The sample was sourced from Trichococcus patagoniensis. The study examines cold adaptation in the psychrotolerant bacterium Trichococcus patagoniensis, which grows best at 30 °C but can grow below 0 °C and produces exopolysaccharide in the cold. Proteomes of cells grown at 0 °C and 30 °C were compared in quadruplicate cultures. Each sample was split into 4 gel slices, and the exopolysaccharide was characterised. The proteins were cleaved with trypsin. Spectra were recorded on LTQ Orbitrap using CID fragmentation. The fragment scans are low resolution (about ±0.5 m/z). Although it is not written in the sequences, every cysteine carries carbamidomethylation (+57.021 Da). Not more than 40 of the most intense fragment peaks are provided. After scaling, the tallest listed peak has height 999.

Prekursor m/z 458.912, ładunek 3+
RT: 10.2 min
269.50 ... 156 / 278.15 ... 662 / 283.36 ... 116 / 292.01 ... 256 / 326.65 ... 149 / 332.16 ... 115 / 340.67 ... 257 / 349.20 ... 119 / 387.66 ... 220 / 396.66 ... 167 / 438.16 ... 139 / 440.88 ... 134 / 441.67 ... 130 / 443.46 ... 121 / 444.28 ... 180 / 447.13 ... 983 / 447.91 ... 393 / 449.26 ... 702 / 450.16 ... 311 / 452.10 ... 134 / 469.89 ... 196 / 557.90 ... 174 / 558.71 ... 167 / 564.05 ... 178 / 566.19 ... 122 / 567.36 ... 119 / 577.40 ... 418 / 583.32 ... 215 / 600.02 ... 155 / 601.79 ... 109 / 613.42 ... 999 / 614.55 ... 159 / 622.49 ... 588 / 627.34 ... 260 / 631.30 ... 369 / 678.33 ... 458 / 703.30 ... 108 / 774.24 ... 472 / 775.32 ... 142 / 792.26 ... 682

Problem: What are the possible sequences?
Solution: IKNNINTEEATK, firm, 99%

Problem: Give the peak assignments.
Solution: 792.26: y7+; 678.33: y6+; 577.40: y5+; 631.30: y11++; 583.32: b5+; 396.66: y7++; 566.19: b5-NH3+; 349.20: b6++

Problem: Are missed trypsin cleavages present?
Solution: missed=1; after K2.

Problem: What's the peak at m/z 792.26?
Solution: For m/z 792.26, the assignment is y7+: the last 7 residues (NTEEATK), charge 1+.

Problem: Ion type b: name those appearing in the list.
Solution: b5 and b6.